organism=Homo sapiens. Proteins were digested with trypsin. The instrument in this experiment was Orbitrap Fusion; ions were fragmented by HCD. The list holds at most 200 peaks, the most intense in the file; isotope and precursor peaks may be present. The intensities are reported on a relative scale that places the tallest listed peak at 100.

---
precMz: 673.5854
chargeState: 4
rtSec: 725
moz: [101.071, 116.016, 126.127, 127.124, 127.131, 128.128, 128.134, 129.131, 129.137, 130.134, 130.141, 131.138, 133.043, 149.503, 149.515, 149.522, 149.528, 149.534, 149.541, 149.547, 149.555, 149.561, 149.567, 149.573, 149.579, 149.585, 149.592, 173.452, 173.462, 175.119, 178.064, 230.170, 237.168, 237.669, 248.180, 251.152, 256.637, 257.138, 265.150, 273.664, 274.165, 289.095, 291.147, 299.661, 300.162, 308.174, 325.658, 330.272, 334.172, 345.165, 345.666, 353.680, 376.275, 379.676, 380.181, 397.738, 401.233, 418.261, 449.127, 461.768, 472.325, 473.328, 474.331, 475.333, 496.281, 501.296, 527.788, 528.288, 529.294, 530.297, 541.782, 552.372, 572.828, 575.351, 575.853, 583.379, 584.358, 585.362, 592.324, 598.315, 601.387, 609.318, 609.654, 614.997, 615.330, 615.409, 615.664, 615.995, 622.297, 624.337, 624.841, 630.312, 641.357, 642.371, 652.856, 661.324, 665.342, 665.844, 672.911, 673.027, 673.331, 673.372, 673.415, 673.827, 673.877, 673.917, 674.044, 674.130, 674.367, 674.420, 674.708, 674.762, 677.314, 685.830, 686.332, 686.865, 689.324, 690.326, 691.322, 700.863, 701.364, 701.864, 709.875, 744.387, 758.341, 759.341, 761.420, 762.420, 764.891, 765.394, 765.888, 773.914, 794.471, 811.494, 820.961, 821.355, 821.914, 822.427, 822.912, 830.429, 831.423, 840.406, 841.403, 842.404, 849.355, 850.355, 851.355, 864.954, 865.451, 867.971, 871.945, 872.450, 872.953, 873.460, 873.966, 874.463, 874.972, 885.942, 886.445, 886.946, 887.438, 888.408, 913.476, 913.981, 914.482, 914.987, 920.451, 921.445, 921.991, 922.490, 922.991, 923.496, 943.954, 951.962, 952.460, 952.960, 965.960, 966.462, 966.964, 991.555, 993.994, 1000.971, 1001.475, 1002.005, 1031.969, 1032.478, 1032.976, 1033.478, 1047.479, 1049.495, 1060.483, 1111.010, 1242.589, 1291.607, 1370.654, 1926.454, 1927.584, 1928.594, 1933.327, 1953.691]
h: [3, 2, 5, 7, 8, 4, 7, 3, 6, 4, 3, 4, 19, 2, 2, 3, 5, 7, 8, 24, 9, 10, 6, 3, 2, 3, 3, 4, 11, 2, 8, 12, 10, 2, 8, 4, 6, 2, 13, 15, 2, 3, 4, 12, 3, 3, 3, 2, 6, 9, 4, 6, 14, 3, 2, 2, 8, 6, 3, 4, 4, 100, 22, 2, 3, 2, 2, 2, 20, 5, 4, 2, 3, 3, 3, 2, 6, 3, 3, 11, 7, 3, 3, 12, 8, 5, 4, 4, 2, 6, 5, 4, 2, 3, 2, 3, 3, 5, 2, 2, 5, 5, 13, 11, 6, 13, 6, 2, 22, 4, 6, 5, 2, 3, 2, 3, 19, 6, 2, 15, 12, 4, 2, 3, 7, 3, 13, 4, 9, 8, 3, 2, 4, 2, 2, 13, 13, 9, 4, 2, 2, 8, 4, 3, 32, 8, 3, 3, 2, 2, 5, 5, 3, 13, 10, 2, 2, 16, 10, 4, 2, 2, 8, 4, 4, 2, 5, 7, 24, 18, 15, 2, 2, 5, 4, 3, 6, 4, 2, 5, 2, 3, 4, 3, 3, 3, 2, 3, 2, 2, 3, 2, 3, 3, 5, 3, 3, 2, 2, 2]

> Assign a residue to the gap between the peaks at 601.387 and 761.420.
Subtraction gives 160.033, which matches the residue mass of cysteine (C) with carbamidomethylation (160.031).

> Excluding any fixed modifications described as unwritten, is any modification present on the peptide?
Yes. The peptide carries the following: a TMT 6/10/11-plex tag on the N-terminus, carbamidomethylation on C4, carbamidomethylation on C5, a TMT 6/10/11-plex tag on K8, carbamidomethylation on C12, carbamidomethylation on C13 and a TMT 6/10/11-plex tag on K16.

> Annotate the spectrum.
y1 (376.275), y2 (473.328), y2²⁺ (237.168), y3 (601.387), y4 (761.420), y5 (921.445), y8 (1291.607), y10²⁺ (873.460), y11²⁺ (921.991), y11³⁺ (614.997), y12²⁺ (1002.005), b2 (401.233), b3 (529.294), b4 (689.324), b5 (849.355), b8²⁺ (700.863), b9²⁺ (764.891), b10²⁺ (821.914), b11²⁺ (885.942), b12²⁺ (965.960), y3-H2O (583.379), y3-NH3 (584.358), y4-NH3 (744.387), y10-NH3²⁺ (864.954), y11-NH3²⁺ (913.476), a3 (501.296), a4 (661.324), a5 (821.355), int. QC[+57.0215] (289.095), int. QC[+57.0215]C[+57.0215] (449.127), int. PPK[+229.1629] (552.372), int. PPK[+229.1629]QN (794.471), imm. Q (101.071), imm. C(cam) (133.043), cleaved tag (230.170), reporter (126.127), reporter (127.124), reporter (127.131), reporter (128.128), reporter (128.134), reporter (129.131), reporter (129.137), reporter (130.134), reporter (130.141), reporter (131.138), y2²⁺+i (237.669), y2+i (474.331), y2+2i (475.333), b3+i (530.297), y3-NH3+i (585.362), y11³⁺+i (615.330), y11³⁺+2i (615.664), y11³⁺+3i (615.995), b4+i (690.326), b8²⁺+i (701.364), b8²⁺+2i (701.864), y4+i (762.420), b9²⁺+i (765.394), b5+i (850.355), b5+2i (851.355), y10-NH3²⁺+i (865.451), y10²⁺+i (873.966), y10²⁺+2i (874.463), y10²⁺+3i (874.972), b11²⁺+i (886.445), b11²⁺+2i (886.946), y11-NH3²⁺+i (913.981), y11-NH3²⁺+2i (914.482), y11-NH3²⁺+3i (914.987), y11²⁺+i (922.490), y11²⁺+2i (922.991), y11²⁺+3i (923.496), b12²⁺+i (966.462), b12²⁺+2i (966.964)

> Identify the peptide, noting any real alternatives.
[+229.1629]-GNQC[+57.0215]C[+57.0215]PPK[+229.1629]QNQC[+57.0215]C[+57.0215]QPK[+229.1629]
Certainty: 0.99

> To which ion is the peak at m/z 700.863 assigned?
m/z 700.863 is due to b8²⁺, that is, the first 8 residues (GNQCCPPK), charge 2+.

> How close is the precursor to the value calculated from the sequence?
The calculated m/z equals 673.5852; accordingly, the error equals +0.3 ppm.